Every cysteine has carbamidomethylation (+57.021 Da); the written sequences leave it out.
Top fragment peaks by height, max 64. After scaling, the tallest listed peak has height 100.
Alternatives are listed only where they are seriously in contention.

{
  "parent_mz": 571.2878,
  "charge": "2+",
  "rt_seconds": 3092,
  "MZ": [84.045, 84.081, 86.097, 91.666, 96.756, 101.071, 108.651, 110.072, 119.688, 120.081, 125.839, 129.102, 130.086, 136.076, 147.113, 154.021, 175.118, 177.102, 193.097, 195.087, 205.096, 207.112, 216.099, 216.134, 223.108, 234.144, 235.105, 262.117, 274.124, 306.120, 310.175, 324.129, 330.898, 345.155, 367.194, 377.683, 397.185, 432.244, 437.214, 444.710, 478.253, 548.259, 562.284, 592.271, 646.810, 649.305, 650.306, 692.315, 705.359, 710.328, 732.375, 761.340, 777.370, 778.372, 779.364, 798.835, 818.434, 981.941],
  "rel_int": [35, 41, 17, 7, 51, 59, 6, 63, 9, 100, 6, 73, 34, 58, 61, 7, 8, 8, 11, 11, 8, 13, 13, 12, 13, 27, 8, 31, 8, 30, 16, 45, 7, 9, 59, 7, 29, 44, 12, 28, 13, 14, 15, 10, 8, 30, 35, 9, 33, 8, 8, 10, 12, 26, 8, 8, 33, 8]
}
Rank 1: EGHLICPTSK (confident, 99%)
Molecular formula: C48H80N14O16S
Precursor error: +1.1 ppm
Explained intensity: 45%
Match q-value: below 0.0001
Source protein: Multifunctional methyltransferase subunit TRM112-like protein (TRIADDRAFT_52665, B3RJT0)
Residues: 95-104
Stretches of unproven order: E1-G2, P7-T8
Explained peaks: 147.11 = y1; 234.14 = y2; 432.24 = y4; 592.27 = y5; 705.36 = y6; 818.43 = y7; 478.25 = y8(2+); 324.13 = b3; 437.21 = b4; 710.33 = b6; 129.10 = y1-H2O; 130.09 = y1-NH3; 216.13 = y2-H2O; 306.12 = b3-H2O; 692.32 = b6-H2O; 562.28 = precursor-H2O(2+); 84.05 = imm(E-H2O); 84.08 = imm(K-NH3); 86.10 = imm(L/I); 110.07 = imm(H)

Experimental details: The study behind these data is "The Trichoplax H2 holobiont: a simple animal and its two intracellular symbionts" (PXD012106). Origin (species): Trichoplax sp. H2. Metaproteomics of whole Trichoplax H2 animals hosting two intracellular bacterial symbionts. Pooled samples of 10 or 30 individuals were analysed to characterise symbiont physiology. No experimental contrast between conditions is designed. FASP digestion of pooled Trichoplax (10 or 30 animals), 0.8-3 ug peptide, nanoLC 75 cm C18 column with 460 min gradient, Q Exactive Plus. Proteolysis was carried out with trypsin. These are HCD spectra.